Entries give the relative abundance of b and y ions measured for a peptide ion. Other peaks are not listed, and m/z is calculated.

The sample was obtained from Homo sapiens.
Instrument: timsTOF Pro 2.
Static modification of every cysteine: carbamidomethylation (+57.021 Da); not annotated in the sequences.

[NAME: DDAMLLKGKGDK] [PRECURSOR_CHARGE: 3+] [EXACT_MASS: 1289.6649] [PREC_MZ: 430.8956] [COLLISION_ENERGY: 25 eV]
Ion m/z | rel_int | ion
231.061 | 12 | b2
302.098 | 26 | b3
316.690 | 25 | y6++
319.161 | 48 | y3
373.232 | 44 | y7++
429.774 | 97 | y8++
433.139 | 16 | b4
447.256 | 11 | y4
495.294 | 53 | y9++
504.278 | 26 | y5
515.273 | 21 | b10++
530.813 | 100 | y10++
546.223 | 12 | b5
572.787 | 27 | b11++
588.326 | 46 | y11++
632.373 | 62 | y6
745.457 | 60 | y7
858.541 | 31 | y8
989.581 | 16 | y9
1029.540 | 26 | b10

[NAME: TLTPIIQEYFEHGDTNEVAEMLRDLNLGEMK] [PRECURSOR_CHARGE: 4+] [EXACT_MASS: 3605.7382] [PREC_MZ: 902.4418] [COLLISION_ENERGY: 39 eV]
Ion m/z | rel_int | ion
215.139 | 100 | b2
316.187 | 67 | b3
639.408 | 35 | b6
660.344 | 52 | y11++
822.899 | 62 | b14++
981.985 | 64 | y17++
1068.009 | 29 | y19++
1080.018 | 32 | b19++
1274.594 | 38 | y22++
1356.126 | 50 | y23++
1484.676 | 58 | y25++

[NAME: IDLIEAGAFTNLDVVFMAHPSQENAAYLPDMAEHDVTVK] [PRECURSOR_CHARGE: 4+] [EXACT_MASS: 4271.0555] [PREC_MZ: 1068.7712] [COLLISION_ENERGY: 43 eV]
Ion m/z | rel_int | ion
342.202 | 34 | b3
446.297 | 37 | y4
455.286 | 28 | b4
584.329 | 100 | b5
621.295 | 27 | y11++
655.366 | 85 | b6
698.383 | 17 | y6
712.388 | 22 | b7
783.425 | 36 | b8
794.887 | 44 | y14++
898.463 | 15 | y8
930.493 | 46 | b9
1029.503 | 60 | y9
1029.522 | 34 | b19++
1031.541 | 31 | b10
1108.020 | 34 | y20++
1144.530 | 34 | y10
1212.068 | 22 | y22++
1241.583 | 27 | y11
1354.667 | 42 | y12
1400.657 | 8 | y25++
1450.191 | 24 | y26++
1517.730 | 37 | y13
1659.805 | 36 | y15

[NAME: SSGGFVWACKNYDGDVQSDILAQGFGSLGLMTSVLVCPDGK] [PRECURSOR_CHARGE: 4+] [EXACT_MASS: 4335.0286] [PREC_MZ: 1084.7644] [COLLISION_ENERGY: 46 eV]
Ion m/z | rel_int | ion
416.214 | 84 | y4
535.251 | 68 | b6
576.245 | 90 | y5
660.339 | 78 | y12++
675.313 | 49 | y6
688.849 | 100 | y13++
721.330 | 58 | b7
788.397 | 68 | y7
822.841 | 70 | b15++
872.375 | 55 | b16++
887.466 | 67 | y8
952.398 | 62 | b9
974.498 | 17 | y9
1075.545 | 55 | y10
1075.553 | 18 | y21++
1150.518 | 74 | b21++
1186.037 | 65 | b22++
1194.536 | 59 | b11
1206.586 | 86 | y11
1233.124 | 86 | y24++
1297.154 | 83 | y25++
1376.691 | 50 | y13
1509.190 | 49 | b29++

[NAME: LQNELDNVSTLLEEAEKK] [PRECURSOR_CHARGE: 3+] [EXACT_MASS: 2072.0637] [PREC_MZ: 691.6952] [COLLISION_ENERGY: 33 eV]
Ion m/z | rel_int | ion
242.150 | 30 | b2
275.208 | 39 | y2
356.193 | 20 | b3
404.250 | 34 | y3
423.732 | 30 | y7++
475.287 | 19 | y4
480.274 | 35 | y8++
485.235 | 26 | b4
574.314 | 49 | y10++
598.320 | 13 | b5
604.330 | 17 | y5
623.848 | 18 | y11++
680.870 | 34 | y12++
713.346 | 25 | b6
733.373 | 47 | y6
738.383 | 38 | y13++
794.925 | 57 | y14++
827.389 | 19 | b7
846.457 | 31 | y7
859.446 | 31 | y15++
916.468 | 100 | y16++
926.458 | 31 | b8
959.541 | 12 | y8
963.986 | 23 | b17++
980.497 | 29 | y17++
1060.589 | 42 | y9
1114.537 | 11 | b10
1147.620 | 42 | y10
1227.622 | 17 | b11
1246.689 | 13 | y11
1360.732 | 27 | y12

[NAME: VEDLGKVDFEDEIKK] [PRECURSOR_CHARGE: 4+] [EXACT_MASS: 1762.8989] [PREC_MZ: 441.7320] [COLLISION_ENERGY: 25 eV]
Ion m/z | rel_int | ion
316.684 | 80 | y5++
388.292 | 36 | y3
454.740 | 36 | y7++
512.253 | 100 | y8++
517.334 | 79 | y4
625.835 | 92 | y10++
632.361 | 54 | y5
654.346 | 82 | y11++
761.404 | 66 | y6
908.472 | 72 | y7
1023.499 | 57 | y8
1122.568 | 71 | y9